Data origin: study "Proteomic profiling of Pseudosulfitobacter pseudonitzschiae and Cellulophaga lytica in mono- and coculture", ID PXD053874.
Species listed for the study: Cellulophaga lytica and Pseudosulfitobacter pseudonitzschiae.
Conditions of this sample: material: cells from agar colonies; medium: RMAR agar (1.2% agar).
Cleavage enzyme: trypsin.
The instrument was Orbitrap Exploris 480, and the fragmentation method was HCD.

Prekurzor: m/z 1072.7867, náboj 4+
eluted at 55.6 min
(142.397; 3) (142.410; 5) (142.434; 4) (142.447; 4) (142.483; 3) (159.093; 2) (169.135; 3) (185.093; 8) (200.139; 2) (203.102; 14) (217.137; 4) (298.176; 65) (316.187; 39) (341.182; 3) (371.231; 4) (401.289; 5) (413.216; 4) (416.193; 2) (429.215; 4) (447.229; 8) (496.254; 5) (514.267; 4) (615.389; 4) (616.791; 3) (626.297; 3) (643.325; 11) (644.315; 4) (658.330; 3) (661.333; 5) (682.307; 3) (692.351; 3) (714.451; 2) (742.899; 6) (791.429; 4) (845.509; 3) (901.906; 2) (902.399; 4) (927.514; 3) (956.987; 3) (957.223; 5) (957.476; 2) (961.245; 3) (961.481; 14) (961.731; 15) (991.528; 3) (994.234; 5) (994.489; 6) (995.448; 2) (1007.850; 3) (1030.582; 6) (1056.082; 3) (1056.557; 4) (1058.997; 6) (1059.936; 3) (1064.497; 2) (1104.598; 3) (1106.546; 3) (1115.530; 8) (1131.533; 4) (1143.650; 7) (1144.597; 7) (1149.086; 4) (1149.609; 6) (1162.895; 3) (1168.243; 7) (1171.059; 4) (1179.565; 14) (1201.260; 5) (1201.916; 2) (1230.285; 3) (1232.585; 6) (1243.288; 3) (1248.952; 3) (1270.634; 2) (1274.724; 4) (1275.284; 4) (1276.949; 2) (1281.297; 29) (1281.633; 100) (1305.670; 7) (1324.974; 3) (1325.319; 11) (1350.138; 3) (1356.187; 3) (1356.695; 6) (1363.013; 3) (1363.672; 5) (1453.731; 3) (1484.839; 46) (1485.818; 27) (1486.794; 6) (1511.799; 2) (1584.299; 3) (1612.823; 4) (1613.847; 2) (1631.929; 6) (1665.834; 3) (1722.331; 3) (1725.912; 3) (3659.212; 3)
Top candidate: TTIMPGSVATYFNGHTPTDADAWKIQPEDIGQMVVDLIR (0.90)
Chemical formula: C190H295N49O60S2
Monoisotopic mass: 4287.0980 Da
Precursor error: +4.6 ppm
Matched intensity: 50%
Backbone bonds with an ion: 18 of 38
From protein: 3-oxoacyl-(Acyl-carrier-protein) reductase (Celly_0716, F0RBT3)
Protein positions: 177-215
Protein's organism: Cellulophaga lytica
Precursor neutral mass: 4287.118 Da
Specificity: one end was not made by the enzyme
Order not fixed by the main ion series: G6-H15, P17-D19, A20-D21, A22-W23, P27-D29, G31-Q32, V35-D36, L37-R39
Labelled peaks: imm W at 159.093; b(2)-H2O at 185.093; b(2) at 203.102; b(3)-H2O at 298.176; b(3) at 316.187; int(PGSV) at 341.182; y(3) at 401.289; int(GQMV) at 416.193; b(4)-H2O at 429.215; b(4) at 447.229; y(5) at 615.389; y(6) at 714.451; y(13)²⁺ at 742.899; y(16)²⁺ at 927.514; y(9) at 1030.582; y(18)²⁺ at 1056.082; y(19)-H2O²⁺ at 1104.598; y(10) at 1143.650; y(20)²⁺ at 1149.086; y(34)³⁺ at 1248.952; y(35)³⁺ at 1281.297; y(35)³⁺ iso1 at 1281.633; y(23)²⁺ at 1305.670; y(36)³⁺ at 1324.974; y(36)³⁺ iso1 at 1325.319; y(24)²⁺ at 1356.187; y(24)²⁺ iso1 at 1356.695; y(14) at 1612.823; b(32)²⁺ at 1722.331; y(15) at 1725.912